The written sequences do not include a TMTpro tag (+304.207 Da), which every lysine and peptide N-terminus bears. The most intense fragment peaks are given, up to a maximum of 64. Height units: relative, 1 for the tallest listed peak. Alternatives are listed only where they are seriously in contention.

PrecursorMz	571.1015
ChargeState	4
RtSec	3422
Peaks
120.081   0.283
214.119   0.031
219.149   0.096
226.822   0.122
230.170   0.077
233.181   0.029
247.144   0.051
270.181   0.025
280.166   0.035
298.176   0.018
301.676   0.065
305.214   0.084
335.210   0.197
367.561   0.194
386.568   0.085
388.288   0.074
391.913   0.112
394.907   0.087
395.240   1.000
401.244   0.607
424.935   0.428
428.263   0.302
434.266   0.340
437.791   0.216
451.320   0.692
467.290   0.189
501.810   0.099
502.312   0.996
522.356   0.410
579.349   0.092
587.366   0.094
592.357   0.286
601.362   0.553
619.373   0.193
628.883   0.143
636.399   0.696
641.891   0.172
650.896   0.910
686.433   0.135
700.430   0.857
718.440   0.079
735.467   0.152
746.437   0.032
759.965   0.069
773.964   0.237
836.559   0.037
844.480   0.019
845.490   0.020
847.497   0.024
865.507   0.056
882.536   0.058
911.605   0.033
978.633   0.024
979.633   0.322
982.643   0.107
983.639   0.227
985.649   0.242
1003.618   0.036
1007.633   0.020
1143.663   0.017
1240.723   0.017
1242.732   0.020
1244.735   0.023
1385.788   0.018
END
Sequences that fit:
* KHEPTVVFVNAK 99%
Share of listed intensity explained: 67%
Bond coverage: 10 of 11
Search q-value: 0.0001
Protein: Aspartate 1-decarboxylase (panD, Q6MHH9)
Position in protein: 98-109
Taxon: Bdellovibrio bacteriovorus
Observed mass: 2280.377 Da
Ions assigned:
immonium F 120.081
VN internal 214.119
VF-CO internal 219.149
VF internal 247.144
PTV-H2O internal 280.166
PTV internal 298.176
whole tag 305.214
b3+++ 335.210
b4+++ 367.561
b5+++ 401.244
b6+++ 434.266
b2++ 437.791
y1 451.320
b7+++ 467.290
b3++ 502.312
y2 522.356
b5-H2O++ 592.357
b5++ 601.362
y3-NH3 619.373
y3 636.399
b6-H2O++ 641.891
b6++ 650.896
b7++ 700.430
y4-NH3 718.440
y4 735.467
b8++ 773.964
y5-NH3 865.507
y5 882.536
b3 1003.618

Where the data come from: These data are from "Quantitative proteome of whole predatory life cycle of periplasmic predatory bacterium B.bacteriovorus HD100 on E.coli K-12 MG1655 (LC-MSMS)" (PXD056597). The sample material stems from Bdellovibrio bacteriovorus HD100. Protease used: trypsin. Mass spectrometer: Orbitrap Fusion Lumos.